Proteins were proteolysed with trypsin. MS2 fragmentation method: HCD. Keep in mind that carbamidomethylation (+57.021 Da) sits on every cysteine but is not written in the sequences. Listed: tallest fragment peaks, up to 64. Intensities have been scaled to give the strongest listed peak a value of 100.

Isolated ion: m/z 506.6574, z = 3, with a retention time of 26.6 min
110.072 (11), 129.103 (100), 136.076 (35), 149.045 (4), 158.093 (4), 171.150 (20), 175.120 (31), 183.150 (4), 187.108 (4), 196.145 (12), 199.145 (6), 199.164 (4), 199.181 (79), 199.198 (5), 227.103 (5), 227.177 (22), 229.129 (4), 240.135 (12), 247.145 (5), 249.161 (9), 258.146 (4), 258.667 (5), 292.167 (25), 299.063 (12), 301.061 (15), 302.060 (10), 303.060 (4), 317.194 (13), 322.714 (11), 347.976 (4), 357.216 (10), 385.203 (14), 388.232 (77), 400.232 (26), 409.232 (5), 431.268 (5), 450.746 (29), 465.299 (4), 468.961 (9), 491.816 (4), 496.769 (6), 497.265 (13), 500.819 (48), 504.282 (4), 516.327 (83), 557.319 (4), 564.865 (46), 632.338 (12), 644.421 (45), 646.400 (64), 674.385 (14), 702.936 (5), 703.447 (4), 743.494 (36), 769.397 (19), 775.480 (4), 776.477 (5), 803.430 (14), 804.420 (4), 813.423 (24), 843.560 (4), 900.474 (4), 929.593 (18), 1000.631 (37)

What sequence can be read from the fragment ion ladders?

The neutral mass is 1516.950 Da for the 3+ precursor at m/z 506.6574.

With water plus a proton (19.018) as the starting point, the y ladder from the C-terminus reads:
y1 175.120: +156.102 = R
y3 317.194: +142.074 = tentatively A + A
y4 388.232: +71.038 = A
y5 516.327: +128.095 = K
y6 644.421: +128.094 = K
y7 743.494: +99.073 = V
y? 929.593: +186.099 = a gap (could be W, or S + V, in either order)
y? 1000.631: +71.038 = A
Step from the final y ion to the whole peptide (MH+): 517.33 = an unread stretch

b ladder, starting at 1.007 for a proton, read from the N-terminus:
b2 227.177: +226.170 = tentatively L/I + L/I
b? 775.480: +548.303 = an unread stretch

From b 227.177, y 1000.631 and the neutral mass: 291.16 = a gap (could be K + Y, in either order)

So far the sequence reads [gap 226.170][gap 291.16]A[gap 186.099]VKKA[gap 142.074]R, with masses in place of the unread parts.

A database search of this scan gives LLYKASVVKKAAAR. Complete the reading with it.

The gap of 226.170 is LL, calculated 226.168.
The gap of 291.16 is YK, calculated 291.158.
The gap of 186.099 is SV, calculated 186.100.
The gap of 142.074 is AA, calculated 142.074.
Its calculated mass is 1516.945 Da, and the precursor gives 1516.950.

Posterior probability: 99%
Explained peaks: y1 175.120, y3 317.194, y4 388.232, y5 516.327, y5²⁺ 258.667, y6 644.421, y6²⁺ 322.714, y7 743.494, y9 929.593, y9²⁺ 465.299, y10 1000.631, y10²⁺ 500.819, y11²⁺ 564.865, y12²⁺ 646.400, y12³⁺ 431.268, y13²⁺ 702.936, y13³⁺ 468.961, b2 227.177, b7 775.480, y1-NH3 158.093, y2-NH3 229.129, y10-H2O²⁺ 491.816, a2 199.181, VV-CO internal 171.150, SV internal 187.108, VV internal 199.145, ASV-H2O internal 240.135, ASV internal 258.146, YK internal 292.167, ASVV internal 357.216, imm(Y) 136.076